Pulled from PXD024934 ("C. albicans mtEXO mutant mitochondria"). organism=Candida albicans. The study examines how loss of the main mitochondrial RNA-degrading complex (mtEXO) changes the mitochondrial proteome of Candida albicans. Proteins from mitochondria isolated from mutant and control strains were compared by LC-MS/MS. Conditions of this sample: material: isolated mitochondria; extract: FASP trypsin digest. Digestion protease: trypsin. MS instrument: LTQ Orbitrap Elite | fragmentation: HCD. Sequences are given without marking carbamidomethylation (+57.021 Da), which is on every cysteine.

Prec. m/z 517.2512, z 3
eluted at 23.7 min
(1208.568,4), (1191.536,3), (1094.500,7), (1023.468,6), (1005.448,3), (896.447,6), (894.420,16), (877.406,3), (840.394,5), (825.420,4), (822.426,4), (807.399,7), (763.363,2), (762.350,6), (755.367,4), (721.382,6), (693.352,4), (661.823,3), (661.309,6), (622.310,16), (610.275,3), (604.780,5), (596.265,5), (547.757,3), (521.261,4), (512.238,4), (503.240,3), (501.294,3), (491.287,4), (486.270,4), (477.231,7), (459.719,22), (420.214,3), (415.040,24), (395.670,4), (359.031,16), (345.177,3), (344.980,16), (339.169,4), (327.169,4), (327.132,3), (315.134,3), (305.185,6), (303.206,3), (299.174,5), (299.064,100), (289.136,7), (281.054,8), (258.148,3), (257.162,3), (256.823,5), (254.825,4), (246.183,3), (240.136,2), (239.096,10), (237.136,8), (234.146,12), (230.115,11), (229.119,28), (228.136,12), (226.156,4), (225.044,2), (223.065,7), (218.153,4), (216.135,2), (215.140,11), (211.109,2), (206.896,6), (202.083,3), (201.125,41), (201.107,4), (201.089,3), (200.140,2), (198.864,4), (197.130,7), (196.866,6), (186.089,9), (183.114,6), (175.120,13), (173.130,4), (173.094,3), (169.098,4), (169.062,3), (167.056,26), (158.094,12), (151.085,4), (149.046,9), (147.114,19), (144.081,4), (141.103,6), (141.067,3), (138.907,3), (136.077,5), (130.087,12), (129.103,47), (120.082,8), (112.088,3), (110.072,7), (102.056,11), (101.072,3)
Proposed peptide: VEINAESNSDKESK
Reliability: confident
Close rivals: none
Modified residues: none; Calculated monoisotopic mass: 1548.7267 Da; Precursor mass error: +3.2 ppm; Protein match: Axl2p (AXL2, A0A1D8PM01); Location: 386-399; Taxon: Candida albicans; Measured neutral mass: 1548.732 Da; Residues the ladder does not order: V1-E2, S9-D10, K11-E12
Peak assignments: 102.056: imm E | 129.103: y1-18 | 130.087: y1-17 | 147.114: y1 | 173.094: y3-18^2+ | 201.125: a2 | 211.109: b2-18 | 216.135: y2-18 | 229.119: b2 | 234.146: y2 | 237.136: y4-18^2+ | 299.174: INA internal | 315.134: NAE internal | 345.177: y3-18 | 491.287: y4 | 503.240: y9-18^2+ | 512.238: y9^2+ | 547.757: y10^2+ | 596.265: y11-17^2+ | 604.780: y11^2+ | 661.309: y12^2+ | 693.352: y6 | 807.399: y7 | 840.394: b8-17 | 877.406: y8-17 | 894.420: y8 | 1005.448: y9-18 | 1023.468: y9 | 1094.500: y10 | 1191.536: y11-17 | 1208.568: y11
Apparently also in the isolation window: APKPNDTTVTTDSAK (3+, m/z 515.93): 169.098: b2 | 218.153: y2 | 305.185: y3 | 420.214: y4 | 521.261: y5 | 622.310: y6 | 721.382: y7 | 822.426: y8 | 825.420: b8